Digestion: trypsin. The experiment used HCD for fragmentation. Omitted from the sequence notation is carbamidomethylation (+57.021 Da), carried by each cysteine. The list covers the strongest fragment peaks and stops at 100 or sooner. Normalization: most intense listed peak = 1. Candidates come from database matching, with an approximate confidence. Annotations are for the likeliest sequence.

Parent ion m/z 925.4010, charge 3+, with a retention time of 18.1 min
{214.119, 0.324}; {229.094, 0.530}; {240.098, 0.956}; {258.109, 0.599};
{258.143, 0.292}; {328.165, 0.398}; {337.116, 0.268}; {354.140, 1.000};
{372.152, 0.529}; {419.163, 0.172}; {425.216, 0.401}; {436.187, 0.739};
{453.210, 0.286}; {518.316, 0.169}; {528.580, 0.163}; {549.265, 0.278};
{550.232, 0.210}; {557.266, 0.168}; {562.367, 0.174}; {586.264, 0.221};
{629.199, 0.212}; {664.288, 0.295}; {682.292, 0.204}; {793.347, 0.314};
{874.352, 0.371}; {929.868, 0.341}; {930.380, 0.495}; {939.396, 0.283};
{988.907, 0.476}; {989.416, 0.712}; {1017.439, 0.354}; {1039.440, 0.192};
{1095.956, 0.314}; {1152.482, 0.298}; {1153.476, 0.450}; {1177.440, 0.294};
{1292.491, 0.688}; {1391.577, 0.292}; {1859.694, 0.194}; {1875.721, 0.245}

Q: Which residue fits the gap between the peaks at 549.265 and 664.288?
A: The match is aspartate (D): gap 115.023, residue mass 115.027.

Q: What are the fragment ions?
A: 436.187 -> y3 +CEK, 549.265 -> y4 +I, 664.288 -> y5 +D, 793.347 -> y6 +E, 930.380 -> y7 +H, 1017.439 -> y8 +S, 1177.440 -> y9 +C, 1292.491 -> y10 +D, 1391.577 -> y11 +V, 874.352 -> y14²⁺ +NNQ, 988.907 -> y16²⁺ +TQ, 1152.482 -> y19²⁺ +NNV, 258.109 -> b2 +EQ, 372.152 -> b3 +N, 258.143 -> y2-H2O, 419.163 -> y3-NH3, 929.868 -> y15-NH3²⁺, 240.098 -> b2-H2O, 354.140 -> b3-H2O, 453.210 -> b4-H2O, 682.292 -> b6-NH3, 214.119 -> internal-NV, 229.094 -> internal-NN, 328.165 -> internal-NVN, 989.416 -> y16²⁺ M+1

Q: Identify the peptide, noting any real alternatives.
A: EQNVNNVTQNNQVDCSHEDICEK, 99%

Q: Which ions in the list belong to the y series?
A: y3, y4, y5, y6, y7, y8, y9, y10, y11, y14, y16 and y19.